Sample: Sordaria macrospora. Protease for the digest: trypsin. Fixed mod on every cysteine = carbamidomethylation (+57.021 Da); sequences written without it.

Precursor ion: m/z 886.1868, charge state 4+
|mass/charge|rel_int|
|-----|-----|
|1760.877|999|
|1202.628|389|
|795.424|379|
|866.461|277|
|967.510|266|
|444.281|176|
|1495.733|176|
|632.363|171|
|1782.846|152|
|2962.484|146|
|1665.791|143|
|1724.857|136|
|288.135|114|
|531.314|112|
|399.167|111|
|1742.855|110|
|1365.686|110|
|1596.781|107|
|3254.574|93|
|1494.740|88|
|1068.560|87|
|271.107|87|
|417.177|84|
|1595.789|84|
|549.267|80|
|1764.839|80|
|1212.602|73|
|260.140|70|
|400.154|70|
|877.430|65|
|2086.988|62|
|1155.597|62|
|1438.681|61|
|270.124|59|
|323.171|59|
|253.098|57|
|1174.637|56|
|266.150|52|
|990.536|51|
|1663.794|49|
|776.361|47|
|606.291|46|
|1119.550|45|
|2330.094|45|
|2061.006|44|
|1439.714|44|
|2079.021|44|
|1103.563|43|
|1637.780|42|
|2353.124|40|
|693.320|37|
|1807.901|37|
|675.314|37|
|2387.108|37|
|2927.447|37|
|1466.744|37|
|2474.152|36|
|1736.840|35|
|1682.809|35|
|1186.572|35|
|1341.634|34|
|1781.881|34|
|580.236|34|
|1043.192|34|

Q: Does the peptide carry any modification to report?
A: Nope.

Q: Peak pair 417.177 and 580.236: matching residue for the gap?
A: Here the gap is 163.059, a match for tyrosine (Y) with its residue mass of 163.063.

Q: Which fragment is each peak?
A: 444.28: y4, 531.31: y5, 632.36: y6, 795.42: y7, 866.46: y8, 967.51: y9, 1068.56: y10, 1155.60: y11, 1212.60: y12, 1341.63: y13, 1438.68: y14, 1495.73: y15, 1663.79: y17, 1760.88: y18, 2962.48: y29, 3254.57: y31, 288.14: b2, 417.18: b3, 580.24: b4, 1682.81: b14, 1781.88: b15, 2330.09: b21, 2387.11: b22, 2474.15: b23, 1742.86: y18-H2O, 270.12: b2-H2O, 399.17: b3-H2O, 1665.79: b14-NH3, 1764.84: b15-NH3, 2086.99: b19-NH3, 260.14: a2, 266.15: int(PPA), 323.17: int(PPAG), 549.27: int(PPAGPE)

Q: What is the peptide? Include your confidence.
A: {"WTEYPDIANALRDHVPPAGPEGSTTAYTSPTVK": 0.99}

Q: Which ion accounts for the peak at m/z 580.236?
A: The peak at m/z 580.236 comes from b4, that is, the first 4 residues (WTEY), charge 1+.

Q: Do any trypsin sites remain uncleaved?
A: 1, on the C-terminal side of R12.

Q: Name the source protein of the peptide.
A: GST N-terminal domain-containing protein (SMACR_00542, A0A8S9A122), residues 44 to 76.

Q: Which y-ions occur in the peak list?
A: y4, y5, y6, y7, y8, y9, y10, y11, y12, y13, y14, y15, y17, y18, y29 and y31.